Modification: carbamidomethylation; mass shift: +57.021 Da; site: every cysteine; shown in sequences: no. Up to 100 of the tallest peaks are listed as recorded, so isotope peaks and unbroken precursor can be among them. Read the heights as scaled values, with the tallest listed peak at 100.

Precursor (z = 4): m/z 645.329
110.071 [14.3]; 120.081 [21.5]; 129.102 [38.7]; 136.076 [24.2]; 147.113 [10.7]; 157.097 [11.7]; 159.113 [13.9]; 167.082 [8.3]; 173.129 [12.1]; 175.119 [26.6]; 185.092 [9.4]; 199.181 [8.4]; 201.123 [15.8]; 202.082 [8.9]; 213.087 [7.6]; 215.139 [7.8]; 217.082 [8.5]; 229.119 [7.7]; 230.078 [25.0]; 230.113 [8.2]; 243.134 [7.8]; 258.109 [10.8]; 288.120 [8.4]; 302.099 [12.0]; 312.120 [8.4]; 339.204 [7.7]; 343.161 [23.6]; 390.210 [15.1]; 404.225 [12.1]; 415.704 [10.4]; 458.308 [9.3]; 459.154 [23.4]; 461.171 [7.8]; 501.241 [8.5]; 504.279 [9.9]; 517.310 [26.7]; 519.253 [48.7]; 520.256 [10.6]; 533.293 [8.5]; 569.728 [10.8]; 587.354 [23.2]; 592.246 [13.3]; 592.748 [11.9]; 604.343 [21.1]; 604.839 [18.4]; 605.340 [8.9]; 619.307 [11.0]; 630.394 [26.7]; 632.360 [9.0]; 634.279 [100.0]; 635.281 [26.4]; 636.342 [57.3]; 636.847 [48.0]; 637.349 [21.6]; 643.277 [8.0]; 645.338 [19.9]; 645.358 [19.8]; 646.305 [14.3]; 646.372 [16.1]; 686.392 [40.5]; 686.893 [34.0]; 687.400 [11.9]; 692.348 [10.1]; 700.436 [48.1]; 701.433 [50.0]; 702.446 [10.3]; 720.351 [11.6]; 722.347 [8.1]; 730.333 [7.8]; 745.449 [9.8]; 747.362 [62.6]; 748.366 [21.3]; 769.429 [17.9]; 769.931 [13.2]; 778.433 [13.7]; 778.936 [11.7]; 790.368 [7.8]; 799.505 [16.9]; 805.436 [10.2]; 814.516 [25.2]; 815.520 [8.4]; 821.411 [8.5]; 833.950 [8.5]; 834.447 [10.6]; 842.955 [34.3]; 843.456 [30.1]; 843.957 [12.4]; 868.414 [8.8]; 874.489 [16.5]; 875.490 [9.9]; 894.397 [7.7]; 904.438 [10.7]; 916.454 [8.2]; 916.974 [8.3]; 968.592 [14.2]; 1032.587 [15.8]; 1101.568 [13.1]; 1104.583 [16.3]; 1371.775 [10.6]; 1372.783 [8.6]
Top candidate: NDLLEHVVRPVVPSEM[Oxidation]LDENTR
Confidence: almost certain, 99%
Competing matches: -
Modified residues: oxidation on M16
Chemical formula: C109H180N32O38S
Calculated mass: 2577.2857 Da
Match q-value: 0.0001
Protein: S-adenosylmethionine synthase (metK, A0A857DKX2)
Protein positions: 209-230
Taxon: Dehalobacter restrictus
Observed mass: 2577.287 Da
Order taken from the database: N1-D2, L4-H6, V8-V12, P13-S14, N20-T21
Peaks accounted for: 175.119 y1 +R, 390.210 y3 +NT, 519.253 y4 +E, 634.279 y5 +D, 747.362 y6 +L, 894.397 y7 +M[Oxidation], 230.078 b2 +ND, 343.161 b3 +L, 722.347 b6 +LEH, 821.411 b7 +V, 1371.775 b12, 686.392 b12²⁺, 778.433 b14²⁺ +PS, 842.955 b15²⁺ +E, 501.241 y4-H2O, 730.333 y6-NH3, 769.429 b14-H2O²⁺, 833.950 b15-H2O²⁺, 834.447 b15-NH3²⁺, 202.082 a2, 461.171 internal PSEM[Oxidation], 110.071 immonium H, 520.256 y4 M+1, 635.281 y5 M+1, 686.893 b12²⁺ M+1, 687.400 b12²⁺ M+2, 748.366 y6 M+1, 769.931 b14-H2O²⁺ M+1, 778.936 b14²⁺ M+1, 843.456 b15²⁺ M+1, 843.957 b15²⁺ M+2, 1372.783 b12 M+1
Probably co-isolated: QEAM[Oxidation]LAILTGAR (2+), giving 258.109 b2, 404.225 y4, 517.310 y5, 630.394 y6, 701.433 y7, 814.516 y8, 1032.587 y10

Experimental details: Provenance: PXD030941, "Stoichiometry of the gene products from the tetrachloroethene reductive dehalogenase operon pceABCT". The sample was prepared from Dehalobacter restrictus. Proteolysis: trypsin. Recorded with HCD fragmentation (instrument: Orbitrap Exploris 480).